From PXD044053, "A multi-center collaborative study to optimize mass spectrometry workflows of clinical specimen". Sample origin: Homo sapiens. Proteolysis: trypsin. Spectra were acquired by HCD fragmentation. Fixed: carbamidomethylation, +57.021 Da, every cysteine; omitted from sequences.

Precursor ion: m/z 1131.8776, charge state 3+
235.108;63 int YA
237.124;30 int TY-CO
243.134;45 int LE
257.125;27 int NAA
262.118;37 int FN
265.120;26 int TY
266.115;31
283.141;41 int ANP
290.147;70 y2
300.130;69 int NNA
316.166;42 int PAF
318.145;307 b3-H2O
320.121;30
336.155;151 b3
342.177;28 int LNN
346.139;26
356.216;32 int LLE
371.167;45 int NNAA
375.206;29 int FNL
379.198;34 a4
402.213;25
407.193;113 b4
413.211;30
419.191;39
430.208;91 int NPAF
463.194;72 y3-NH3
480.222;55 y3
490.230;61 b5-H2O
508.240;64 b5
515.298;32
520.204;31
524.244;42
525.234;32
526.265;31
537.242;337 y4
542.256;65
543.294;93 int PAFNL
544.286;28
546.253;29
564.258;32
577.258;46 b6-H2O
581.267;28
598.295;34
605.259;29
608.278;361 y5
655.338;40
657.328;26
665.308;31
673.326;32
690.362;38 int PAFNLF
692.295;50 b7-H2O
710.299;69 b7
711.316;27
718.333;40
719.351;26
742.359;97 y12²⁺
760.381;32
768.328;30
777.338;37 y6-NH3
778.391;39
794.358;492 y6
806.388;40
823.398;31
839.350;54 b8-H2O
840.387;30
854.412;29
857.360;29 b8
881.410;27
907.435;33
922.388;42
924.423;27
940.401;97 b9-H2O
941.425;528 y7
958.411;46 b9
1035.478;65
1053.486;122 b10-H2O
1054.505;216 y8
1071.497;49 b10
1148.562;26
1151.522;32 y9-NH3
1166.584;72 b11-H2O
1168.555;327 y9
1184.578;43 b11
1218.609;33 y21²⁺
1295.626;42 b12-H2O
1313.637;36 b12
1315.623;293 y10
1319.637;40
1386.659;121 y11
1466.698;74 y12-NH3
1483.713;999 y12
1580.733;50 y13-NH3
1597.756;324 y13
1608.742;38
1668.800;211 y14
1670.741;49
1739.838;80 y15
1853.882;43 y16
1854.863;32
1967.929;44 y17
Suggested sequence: ATYATSDFTLLELNNAANPAFNLFWAGW[Trp->Kynurenin]DR [probable]
Modifications: oxidation to kynurenine on W28
Intensity explained: 83%
Backbone bonds with an ion: 25 of 29
Protein: Protease 1 (P15636)
Protein positions: 312-341
Organism: Achromobacter lyticus
Residues whose order the peaks leave open: A1-Y3, S6-D7, D29-R30